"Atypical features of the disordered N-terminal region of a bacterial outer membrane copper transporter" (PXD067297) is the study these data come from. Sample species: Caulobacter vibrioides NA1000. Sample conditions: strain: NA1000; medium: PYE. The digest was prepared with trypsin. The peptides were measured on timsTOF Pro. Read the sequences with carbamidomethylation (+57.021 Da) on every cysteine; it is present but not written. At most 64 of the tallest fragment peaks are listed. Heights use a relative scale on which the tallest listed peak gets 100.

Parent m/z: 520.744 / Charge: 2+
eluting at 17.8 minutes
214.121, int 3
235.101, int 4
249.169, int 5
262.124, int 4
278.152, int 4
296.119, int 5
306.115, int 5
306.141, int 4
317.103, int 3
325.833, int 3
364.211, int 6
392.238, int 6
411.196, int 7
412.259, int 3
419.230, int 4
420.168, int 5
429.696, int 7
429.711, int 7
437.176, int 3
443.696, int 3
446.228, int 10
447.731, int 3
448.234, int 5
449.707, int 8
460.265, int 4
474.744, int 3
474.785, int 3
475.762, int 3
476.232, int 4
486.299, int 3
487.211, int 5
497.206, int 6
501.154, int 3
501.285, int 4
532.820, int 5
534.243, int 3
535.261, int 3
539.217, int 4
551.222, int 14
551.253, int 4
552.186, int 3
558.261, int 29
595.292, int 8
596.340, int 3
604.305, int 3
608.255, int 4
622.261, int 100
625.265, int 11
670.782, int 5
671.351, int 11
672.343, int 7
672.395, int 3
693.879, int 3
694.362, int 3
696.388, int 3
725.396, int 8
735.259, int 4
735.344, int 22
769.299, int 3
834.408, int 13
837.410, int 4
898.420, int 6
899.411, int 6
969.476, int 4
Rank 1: AAYLANM[+15.9949]DR
P(correct): 0.99
Formula: C43H69N13O15S | Theoretical neutral mass: 1039.4757 Da | Cleavages seen: 5 of 8 | Source protein: Phosphogluconate dehydratase (edd, A0A0H3CB86) | Residues: 23-31 | Organism: Caulobacter vibrioides | Precursor neutral mass: 1039.473 Da | Order not fixed by the main ion series: M7-R9
Peaks accounted for:
214.121, int 3 [none]
235.101, int 4 [none]
249.169, int 5 [none]
262.124, int 4 [none]
278.152, int 4 [a3]
296.119, int 5 [none]
306.115, int 5 [none]
306.141, int 4 [b3]
317.103, int 3 [none]
325.833, int 3 [none]
364.211, int 6 [none]
392.238, int 6 [none]
411.196, int 7 [none]
412.259, int 3 [none]
419.230, int 4 [b4]
420.168, int 5 [none]
429.696, int 7 [none]
429.711, int 7 [none]
437.176, int 3 [y3]
443.696, int 3 [none]
446.228, int 10 [none]
447.731, int 3 [none]
448.234, int 5 [none]
449.707, int 8 [y7^2]
460.265, int 4 [none]
474.744, int 3 [none]
474.785, int 3 [none]
475.762, int 3 [none]
476.232, int 4 [none]
486.299, int 3 [none]
487.211, int 5 [none]
497.206, int 6 [none]
501.154, int 3 [none]
501.285, int 4 [none]
532.820, int 5 [none]
534.243, int 3 [none]
535.261, int 3 [none]
539.217, int 4 [none]
551.222, int 14 [y4]
551.253, int 4 [none]
552.186, int 3 [none]
558.261, int 29 [y5-64]
595.292, int 8 [none]
596.340, int 3 [none]
604.305, int 3 [b6]
608.255, int 4 [none]
622.261, int 100 [y5]
625.265, int 11 [none]
670.782, int 5 [none]
671.351, int 11 [none]
672.343, int 7 [none]
672.395, int 3 [none]
693.879, int 3 [none]
694.362, int 3 [none]
696.388, int 3 [none]
725.396, int 8 [none]
735.259, int 4 [none]
735.344, int 22 [y6]
769.299, int 3 [none]
834.408, int 13 [y7-64]
837.410, int 4 [none]
898.420, int 6 [y7]
899.411, int 6 [none]
969.476, int 4 [none]